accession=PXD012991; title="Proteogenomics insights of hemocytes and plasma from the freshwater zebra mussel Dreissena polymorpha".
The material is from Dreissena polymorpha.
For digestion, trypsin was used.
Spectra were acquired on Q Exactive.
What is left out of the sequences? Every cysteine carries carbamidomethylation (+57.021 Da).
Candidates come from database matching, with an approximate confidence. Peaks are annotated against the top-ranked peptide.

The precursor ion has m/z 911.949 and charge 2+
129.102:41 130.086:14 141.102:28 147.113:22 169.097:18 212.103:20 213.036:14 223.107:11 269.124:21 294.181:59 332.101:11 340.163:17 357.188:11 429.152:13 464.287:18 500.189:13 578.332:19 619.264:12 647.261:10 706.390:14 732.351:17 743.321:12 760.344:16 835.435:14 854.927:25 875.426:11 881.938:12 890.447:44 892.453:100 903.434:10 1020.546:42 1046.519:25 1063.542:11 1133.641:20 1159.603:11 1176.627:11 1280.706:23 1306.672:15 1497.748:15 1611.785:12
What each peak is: 129.102 = y1-H2O, 130.086 = y1-NH3, 141.102 = a2, 147.113 = y1, 169.097 = b2, 212.103 = internal PN, 269.124 = internal PNG, 294.181 = y2, 332.101 = internal NGC, 340.163 = b4, 429.152 = internal PNGC, 464.287 = y4, 500.189 = b5, 578.332 = y5, 619.264 = a6, 647.261 = b6, 706.390 = y6, 732.351 = a7, 743.321 = b7-NH3, 760.344 = b7, 835.435 = y7, 875.426 = y8-NH3, 892.453 = y8, 903.434 = p-NH3²⁺, 1046.519 = y9-NH3, 1063.542 = y9, 1159.603 = y10-NH3, 1176.627 = y10, 1306.672 = y11-NH3
Proposed sequence: APNGCFLK(carb)GEQNGLFK
Match confidence: moderate
Close rivals: (carb)-APNGCFLKGEQNGLFK [very weak]
Same sequence; the site is what is uncertain.
Protein's organism: Dreissena polymorpha
Measured neutral mass: 1821.883 Da